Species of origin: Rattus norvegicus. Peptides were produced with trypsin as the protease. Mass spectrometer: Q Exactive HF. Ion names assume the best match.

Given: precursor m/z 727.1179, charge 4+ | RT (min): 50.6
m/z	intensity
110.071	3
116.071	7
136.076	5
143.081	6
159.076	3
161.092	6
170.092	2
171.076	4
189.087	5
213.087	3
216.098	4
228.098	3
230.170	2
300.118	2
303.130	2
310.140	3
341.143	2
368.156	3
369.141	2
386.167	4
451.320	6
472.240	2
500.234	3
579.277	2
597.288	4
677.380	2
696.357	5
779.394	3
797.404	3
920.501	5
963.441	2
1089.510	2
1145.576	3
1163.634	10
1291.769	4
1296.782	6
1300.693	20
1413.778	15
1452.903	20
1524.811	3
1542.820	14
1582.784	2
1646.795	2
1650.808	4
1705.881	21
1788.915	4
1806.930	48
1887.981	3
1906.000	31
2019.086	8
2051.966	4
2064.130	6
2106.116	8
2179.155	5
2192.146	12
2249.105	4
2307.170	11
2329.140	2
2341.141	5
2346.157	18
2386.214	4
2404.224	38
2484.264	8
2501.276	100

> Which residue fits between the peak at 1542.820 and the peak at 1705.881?
Observed 163.061, residue mass 163.063, matched to tyrosine (Y).

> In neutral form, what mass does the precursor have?
Neutral mass = 4 × (m/z − 1.00728) = 2904.442 Da.

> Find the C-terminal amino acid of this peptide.
K, that is, lysine.

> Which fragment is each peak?
mz,ion
451.320,y1
920.501,y5
1163.634,y7
1300.693,y8
1413.778,y9
1542.820,y10
1705.881,y11
1806.930,y12
1906.000,y13
2019.086,y14
2106.116,y15
189.087,b2
303.130,b4
677.380,y3-17
1524.811,y10-18
1788.915,y12-18
1887.981,y13-18
1145.576,y17-18^2
2484.264,y19-18
171.076,b2-18
228.098,b3-18
386.167,b5-18
161.092,a2
159.076,int. TG
213.087,int. PD
216.098,int. TGG
300.118,int. PDS
310.140,int. PPD
500.234,int. PDSSL
597.288,int. PPDSSL
110.071,imm(H)
136.076,imm(Y)

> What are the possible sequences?
STGGTPPDSSLVTYELHSRPEQDK[+304.2071]
Confidence: secure

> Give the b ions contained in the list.
b2 and b4.

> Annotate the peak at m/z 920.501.
m/z 920.501 is assigned as y5, that is, the last 5 residues (PEQDK), charge 1+.

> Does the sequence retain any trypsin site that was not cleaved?
None were missed.

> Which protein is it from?
Dynactin subunit 2 (Dctn2, Q6AYH5), residues 195 to 218.